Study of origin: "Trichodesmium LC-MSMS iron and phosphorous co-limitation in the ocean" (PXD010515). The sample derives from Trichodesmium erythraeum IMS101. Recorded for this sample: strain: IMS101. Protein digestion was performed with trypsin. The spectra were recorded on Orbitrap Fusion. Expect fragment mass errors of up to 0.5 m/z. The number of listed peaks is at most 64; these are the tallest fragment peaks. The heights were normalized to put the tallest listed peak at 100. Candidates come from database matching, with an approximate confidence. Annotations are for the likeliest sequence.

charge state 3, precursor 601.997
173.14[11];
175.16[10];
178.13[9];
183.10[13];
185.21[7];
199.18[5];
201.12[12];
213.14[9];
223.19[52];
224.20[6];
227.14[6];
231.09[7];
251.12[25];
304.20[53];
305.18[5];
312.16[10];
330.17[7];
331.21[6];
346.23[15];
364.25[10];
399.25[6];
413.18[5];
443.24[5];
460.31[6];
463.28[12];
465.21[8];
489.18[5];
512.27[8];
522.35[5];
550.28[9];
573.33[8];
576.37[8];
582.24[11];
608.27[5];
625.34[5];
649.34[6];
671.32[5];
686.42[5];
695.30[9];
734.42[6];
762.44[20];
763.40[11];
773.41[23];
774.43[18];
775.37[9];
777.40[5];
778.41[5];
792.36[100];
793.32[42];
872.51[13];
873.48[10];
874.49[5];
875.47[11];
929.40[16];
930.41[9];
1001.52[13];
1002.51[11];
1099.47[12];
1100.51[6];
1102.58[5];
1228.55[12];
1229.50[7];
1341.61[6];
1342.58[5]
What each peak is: 175.16 (y1 +R), 304.20 (y2 +E), 582.24 (y4 +YD), 695.30 (y5 +L), 792.36 (y6 +P), 929.40 (y7 +H), 465.21 (y7^2), 1099.47 (y9 +GL), 550.28 (y9^2), 1228.55 (y10 +E), 1341.61 (y11 +I), 671.32 (y11^2), 777.40 (y13^2 +IV), 251.12 (b2 +HI), 364.25 (b3 +I), 183.10 (b3^2), 463.28 (b4 +V), 576.37 (b5 +I), 762.44 (b7 +EG), 875.47 (b8 +L), 346.23 (b3-H2O), 223.19 (a2), 763.40 (b7 M+1), 793.32 (y6 M+1), 930.41 (y7 M+1), 1100.51 (y9 M+1), 1229.50 (y10 M+1), 1342.58 (y11 M+1)
Rank 1: HIIVIEGLHPLYDER
Reliability: 99%
PTMs: none; Chemical formula: C83H130N22O23; Calculated mass: 1802.9679 Da; Explained intensity: 63%; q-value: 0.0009; Taxon: Trichodesmium erythraeum; Neutral mass: 1802.969 Da; Termini: one end was not made by the enzyme; Residues the ladder does not order: H1-I2, Y12-D13